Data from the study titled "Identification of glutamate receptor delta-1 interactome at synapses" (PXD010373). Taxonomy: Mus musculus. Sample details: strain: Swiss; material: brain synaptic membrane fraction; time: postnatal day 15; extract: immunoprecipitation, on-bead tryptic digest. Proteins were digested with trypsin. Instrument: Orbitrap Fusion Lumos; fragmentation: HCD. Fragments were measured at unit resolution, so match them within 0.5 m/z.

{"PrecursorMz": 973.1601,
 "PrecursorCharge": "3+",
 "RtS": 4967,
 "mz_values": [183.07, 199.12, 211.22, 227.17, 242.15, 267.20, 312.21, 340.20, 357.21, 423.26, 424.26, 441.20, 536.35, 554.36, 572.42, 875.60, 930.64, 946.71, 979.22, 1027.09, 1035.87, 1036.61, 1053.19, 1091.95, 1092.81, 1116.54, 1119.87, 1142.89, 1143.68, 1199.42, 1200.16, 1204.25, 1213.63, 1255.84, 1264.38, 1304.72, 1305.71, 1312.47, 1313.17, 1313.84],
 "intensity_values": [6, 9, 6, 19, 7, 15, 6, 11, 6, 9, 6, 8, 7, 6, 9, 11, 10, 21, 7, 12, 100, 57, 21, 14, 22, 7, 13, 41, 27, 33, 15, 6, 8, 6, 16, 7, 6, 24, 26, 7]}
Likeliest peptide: MYPELTLPLFSEVSQRFPTTHPNGR [0.90]
Monoisotopic mass: 2916.4592 Da; Mass error: -0.3 ppm; Matched intensity: 40%; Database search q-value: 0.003; Source protein: Protein furry homolog (Fry, E9Q8I9); Organism: Mus musculus; Measured neutral mass: 2916.458 Da
Peak labels:
ion	m/z
a2	267.20
y16^2	930.64
b16^2	946.71
y18^2	1035.87
y19^2	1091.95
y20^2	1142.89
y21^2	1199.42
y23^2	1312.47